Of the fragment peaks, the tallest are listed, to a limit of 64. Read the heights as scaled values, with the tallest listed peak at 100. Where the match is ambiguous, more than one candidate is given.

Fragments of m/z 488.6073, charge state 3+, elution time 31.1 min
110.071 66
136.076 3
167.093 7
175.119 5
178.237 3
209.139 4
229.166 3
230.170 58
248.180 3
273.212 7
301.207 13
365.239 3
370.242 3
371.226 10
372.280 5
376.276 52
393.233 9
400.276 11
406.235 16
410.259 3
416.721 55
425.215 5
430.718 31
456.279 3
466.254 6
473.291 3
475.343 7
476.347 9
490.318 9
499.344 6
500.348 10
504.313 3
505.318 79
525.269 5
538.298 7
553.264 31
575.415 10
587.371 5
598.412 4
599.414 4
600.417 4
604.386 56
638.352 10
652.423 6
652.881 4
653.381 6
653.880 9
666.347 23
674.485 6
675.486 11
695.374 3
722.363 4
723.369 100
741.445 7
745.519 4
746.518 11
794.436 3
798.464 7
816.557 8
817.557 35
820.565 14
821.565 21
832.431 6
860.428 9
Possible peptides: {"[+229.1629]-YC[+57.0215]LGHVEK[+229.1629]": "99%"}
Modifications: a TMT 6/10/11-plex tag on the N-terminus, carbamidomethylation on C2 and a TMT 6/10/11-plex tag on K8
Molecular formula: C60[13C]8H108N14[15N]2O17S
Calculated monoisotopic mass: 1462.8008 Da
Matched intensity: 60%
Bonds covered: 7 of 7
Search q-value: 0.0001
Measured neutral mass: 1462.800 Da
Stretches of unproven order: none
Peaks accounted for: y_1 (376.276) | y_2 (505.318) | y_3 (604.386) | y_4 (741.445) | y_4^2 (371.226) | y_5 (798.464) | y_6^2 (456.279) | b_1 (393.233) | b_2 (553.264) | b_3 (666.347) | b_4 (723.369) | b_5 (860.428) | b_5^2 (430.718) | a_1 (365.239) | a_2 (525.269) | a_3 (638.352) | a_4 (695.374) | a_5 (832.431) | immonium H (110.071) | immonium Y (136.076) | intact tag (230.170)

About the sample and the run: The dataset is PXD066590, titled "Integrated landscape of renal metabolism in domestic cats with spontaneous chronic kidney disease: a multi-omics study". Taxonomy: Felis catus. Sample conditions: material: kidney medulla. Proteins were subjected to digestion with trypsin. The instrument in this experiment was Orbitrap Fusion Lumos.